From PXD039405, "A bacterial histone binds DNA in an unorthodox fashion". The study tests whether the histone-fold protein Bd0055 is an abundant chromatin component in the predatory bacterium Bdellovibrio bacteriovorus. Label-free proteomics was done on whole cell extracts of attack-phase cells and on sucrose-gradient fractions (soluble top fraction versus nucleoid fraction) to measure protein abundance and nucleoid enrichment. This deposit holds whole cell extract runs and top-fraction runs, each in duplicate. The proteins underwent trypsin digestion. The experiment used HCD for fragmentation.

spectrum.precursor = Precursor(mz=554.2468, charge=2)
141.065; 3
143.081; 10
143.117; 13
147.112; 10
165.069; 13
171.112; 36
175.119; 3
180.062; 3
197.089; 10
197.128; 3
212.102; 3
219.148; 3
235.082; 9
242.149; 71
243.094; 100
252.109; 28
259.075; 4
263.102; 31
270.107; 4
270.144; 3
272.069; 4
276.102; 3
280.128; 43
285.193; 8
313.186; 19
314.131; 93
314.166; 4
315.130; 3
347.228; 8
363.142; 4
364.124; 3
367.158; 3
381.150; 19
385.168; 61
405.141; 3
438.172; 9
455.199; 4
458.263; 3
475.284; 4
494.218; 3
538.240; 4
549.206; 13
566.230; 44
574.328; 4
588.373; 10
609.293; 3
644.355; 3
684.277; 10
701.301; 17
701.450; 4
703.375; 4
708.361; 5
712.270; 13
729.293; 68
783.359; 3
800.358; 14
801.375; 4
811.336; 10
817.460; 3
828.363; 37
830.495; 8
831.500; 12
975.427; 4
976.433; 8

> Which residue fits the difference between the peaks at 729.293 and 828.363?
The residue matching the gap of 99.070 is valine (V), residue mass 99.068.

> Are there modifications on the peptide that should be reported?
No.

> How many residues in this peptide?
It contains 9 residues.

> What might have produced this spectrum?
{"NHEGQYVFN": 0.99}

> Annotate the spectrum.
280.128 y2+ | 252.109 b2+ | 381.150 b3+ | 438.172 b4+ | 566.230 b5+ | 729.293 b6+ | 828.363 b7+ | 975.427 b8+ | 263.102 y2-NH3+ | 235.082 b2-NH3+ | 363.142 b3-H2O+ | 364.124 b3-NH3+ | 549.206 b5-NH3+ | 712.270 b6-NH3+ | 811.336 b7-NH3+ | 701.301 a6+ | 315.130 int(EGQ)
Likely also present: M[Oxidation]QEILQTVK [z=2] - 147.112 y1+ | 276.102 b2+ | 347.228 y3+ | 405.141 b3+ | 475.284 y4+ | 588.373 y5+ | 701.450 y6+ | 830.495 y7+